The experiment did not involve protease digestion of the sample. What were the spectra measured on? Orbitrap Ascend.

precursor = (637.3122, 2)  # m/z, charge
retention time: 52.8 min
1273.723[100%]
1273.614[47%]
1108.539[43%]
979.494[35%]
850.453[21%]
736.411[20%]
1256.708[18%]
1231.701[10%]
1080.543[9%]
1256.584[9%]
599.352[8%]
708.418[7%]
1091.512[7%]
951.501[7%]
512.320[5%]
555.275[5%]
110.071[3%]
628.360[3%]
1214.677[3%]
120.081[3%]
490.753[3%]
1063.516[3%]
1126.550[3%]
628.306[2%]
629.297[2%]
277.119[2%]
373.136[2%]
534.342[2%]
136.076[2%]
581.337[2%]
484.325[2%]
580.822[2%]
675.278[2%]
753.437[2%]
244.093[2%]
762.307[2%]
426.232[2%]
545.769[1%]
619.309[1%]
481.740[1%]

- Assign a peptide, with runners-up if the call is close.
  RELLSHNEEF
Conf.: very strong, 99%
Competing matches: n/a

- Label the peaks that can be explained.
  H immonium (110.071) | F immonium (120.081) | y2-H2O (277.119) | internal-NEE (373.136) | b8-NH3++ (481.740) | a4 (484.325) | b4 (512.320) | b9-H2O++ (545.769) | b5-H2O (581.337) | b5 (599.352) | parent-H2O++ (628.306) | y5 (675.278) | a6 (708.418) | b6 (736.411) | y6 (762.307) | b7 (850.453) | a8 (951.501) | b8 (979.494) | a9 (1080.543) | b9-NH3 (1091.512) | b9 (1108.539) | parent (1273.614)